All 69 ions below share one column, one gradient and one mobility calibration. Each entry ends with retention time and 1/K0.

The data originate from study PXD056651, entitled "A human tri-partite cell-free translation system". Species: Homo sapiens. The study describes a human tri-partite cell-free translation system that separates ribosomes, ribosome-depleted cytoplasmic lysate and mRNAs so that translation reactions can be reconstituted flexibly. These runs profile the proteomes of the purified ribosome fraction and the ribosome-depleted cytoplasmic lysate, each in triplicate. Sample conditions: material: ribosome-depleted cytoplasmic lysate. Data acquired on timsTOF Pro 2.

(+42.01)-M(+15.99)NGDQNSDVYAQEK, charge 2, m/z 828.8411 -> 1/K0 1.014, RT 27.4 min
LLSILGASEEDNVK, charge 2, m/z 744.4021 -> 1/K0 1.040, RT 72.9 min
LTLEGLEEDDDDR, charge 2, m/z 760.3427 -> 1/K0 1.014, RT 62.1 min
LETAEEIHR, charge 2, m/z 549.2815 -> 1/K0 0.875, RT 19.5 min
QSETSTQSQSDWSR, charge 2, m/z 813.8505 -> 1/K0 0.993, RT 18.8 min
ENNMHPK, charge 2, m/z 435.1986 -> 1/K0 0.747, RT 3.9 min
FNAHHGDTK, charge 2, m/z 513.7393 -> 1/K0 0.811, RT 5.0 min
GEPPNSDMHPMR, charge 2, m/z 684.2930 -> 1/K0 0.927, RT 19.8 min
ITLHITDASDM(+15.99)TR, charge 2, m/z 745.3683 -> 1/K0 1.000, RT 44.6 min
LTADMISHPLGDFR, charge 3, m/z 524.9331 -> 1/K0 0.861, RT 72.0 min
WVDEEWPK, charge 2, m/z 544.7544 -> 1/K0 0.834, RT 56.5 min
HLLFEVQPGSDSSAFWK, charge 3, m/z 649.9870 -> 1/K0 0.820, RT 86.2 min
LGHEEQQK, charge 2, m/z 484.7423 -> 1/K0 0.795, RT 5.1 min
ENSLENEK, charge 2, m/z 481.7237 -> 1/K0 0.787, RT 10.5 min
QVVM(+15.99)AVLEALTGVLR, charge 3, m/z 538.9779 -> 1/K0 0.844, RT 105.5 min
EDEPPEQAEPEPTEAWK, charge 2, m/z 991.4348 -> 1/K0 1.096, RT 51.5 min
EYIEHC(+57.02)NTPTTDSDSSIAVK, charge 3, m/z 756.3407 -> 1/K0 0.910, RT 40.1 min
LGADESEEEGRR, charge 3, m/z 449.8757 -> 1/K0 0.741, RT 11.7 min
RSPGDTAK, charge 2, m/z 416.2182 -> 1/K0 0.755, RT 1.3 min
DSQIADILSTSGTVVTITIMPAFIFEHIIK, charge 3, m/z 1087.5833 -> 1/K0 1.107, RT 106.7 min
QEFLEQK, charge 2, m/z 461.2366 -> 1/K0 0.810, RT 26.9 min
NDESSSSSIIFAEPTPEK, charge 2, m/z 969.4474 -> 1/K0 1.115, RT 64.5 min
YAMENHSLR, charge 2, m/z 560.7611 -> 1/K0 0.887, RT 19.8 min
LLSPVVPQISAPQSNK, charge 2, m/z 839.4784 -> 1/K0 1.081, RT 75.7 min
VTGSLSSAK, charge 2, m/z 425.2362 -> 1/K0 0.767, RT 12.6 min
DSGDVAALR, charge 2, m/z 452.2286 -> 1/K0 0.787, RT 28.2 min
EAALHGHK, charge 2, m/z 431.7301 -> 1/K0 0.736, RT 1.8 min
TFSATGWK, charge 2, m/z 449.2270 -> 1/K0 0.768, RT 41.6 min
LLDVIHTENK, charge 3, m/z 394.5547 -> 1/K0 0.752, RT 43.7 min
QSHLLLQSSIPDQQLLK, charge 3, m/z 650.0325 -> 1/K0 0.865, RT 74.7 min
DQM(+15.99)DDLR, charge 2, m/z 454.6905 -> 1/K0 0.782, RT 13.2 min
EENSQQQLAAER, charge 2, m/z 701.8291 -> 1/K0 0.937, RT 17.6 min
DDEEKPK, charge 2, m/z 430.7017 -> 1/K0 0.743, RT 1.9 min
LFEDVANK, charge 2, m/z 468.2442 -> 1/K0 0.791, RT 38.3 min
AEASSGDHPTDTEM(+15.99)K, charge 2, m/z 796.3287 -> 1/K0 1.001, RT 8.9 min
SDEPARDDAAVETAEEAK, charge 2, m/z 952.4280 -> 1/K0 1.094, RT 28.7 min
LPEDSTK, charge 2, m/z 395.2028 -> 1/K0 0.712, RT 10.9 min
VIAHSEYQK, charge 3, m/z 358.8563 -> 1/K0 0.719, RT 10.3 min
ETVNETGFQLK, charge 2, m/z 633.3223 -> 1/K0 0.921, RT 49.5 min
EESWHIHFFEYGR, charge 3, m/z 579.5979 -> 1/K0 0.839, RT 71.6 min
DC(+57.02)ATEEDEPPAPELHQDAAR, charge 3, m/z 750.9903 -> 1/K0 0.890, RT 40.4 min
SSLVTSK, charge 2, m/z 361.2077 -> 1/K0 0.702, RT 12.7 min
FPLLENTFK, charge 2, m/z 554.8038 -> 1/K0 0.876, RT 79.7 min
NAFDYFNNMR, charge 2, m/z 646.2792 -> 1/K0 0.906, RT 71.3 min
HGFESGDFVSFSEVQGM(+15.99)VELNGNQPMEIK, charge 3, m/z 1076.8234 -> 1/K0 1.052, RT 90.7 min
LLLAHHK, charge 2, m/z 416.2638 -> 1/K0 0.798, RT 11.0 min
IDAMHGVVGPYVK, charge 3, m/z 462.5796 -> 1/K0 0.782, RT 55.4 min
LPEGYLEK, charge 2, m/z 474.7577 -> 1/K0 0.822, RT 39.9 min
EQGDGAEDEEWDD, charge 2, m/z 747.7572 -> 1/K0 0.937, RT 36.4 min
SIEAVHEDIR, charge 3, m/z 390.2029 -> 1/K0 0.767, RT 28.4 min
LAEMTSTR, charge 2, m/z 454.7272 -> 1/K0 0.783, RT 18.7 min
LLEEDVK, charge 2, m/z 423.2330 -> 1/K0 0.775, RT 28.7 min
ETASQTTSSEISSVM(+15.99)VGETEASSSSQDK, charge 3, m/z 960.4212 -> 1/K0 1.118, RT 49.3 min
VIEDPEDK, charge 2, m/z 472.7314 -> 1/K0 0.792, RT 17.9 min
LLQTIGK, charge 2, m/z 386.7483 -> 1/K0 0.729, RT 32.0 min
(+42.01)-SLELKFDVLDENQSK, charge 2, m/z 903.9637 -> 1/K0 1.105, RT 71.6 min
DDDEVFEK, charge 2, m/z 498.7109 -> 1/K0 0.819, RT 29.9 min
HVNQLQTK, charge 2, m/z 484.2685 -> 1/K0 0.815, RT 9.0 min
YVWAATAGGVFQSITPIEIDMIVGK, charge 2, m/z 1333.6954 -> 1/K0 1.329, RT 105.2 min
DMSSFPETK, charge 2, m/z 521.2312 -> 1/K0 0.814, RT 37.8 min
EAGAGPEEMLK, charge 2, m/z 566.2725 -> 1/K0 0.864, RT 40.6 min
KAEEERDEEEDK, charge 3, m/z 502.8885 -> 1/K0 0.749, RT 7.6 min
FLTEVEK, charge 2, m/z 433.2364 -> 1/K0 0.766, RT 36.5 min
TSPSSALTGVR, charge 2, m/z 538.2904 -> 1/K0 0.830, RT 33.9 min
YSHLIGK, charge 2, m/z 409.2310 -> 1/K0 0.766, RT 16.3 min
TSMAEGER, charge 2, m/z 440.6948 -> 1/K0 0.791, RT 9.7 min
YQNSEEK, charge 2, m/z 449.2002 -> 1/K0 0.797, RT 5.9 min
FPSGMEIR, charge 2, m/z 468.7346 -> 1/K0 0.791, RT 50.6 min
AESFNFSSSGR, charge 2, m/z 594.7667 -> 1/K0 0.869, RT 39.8 min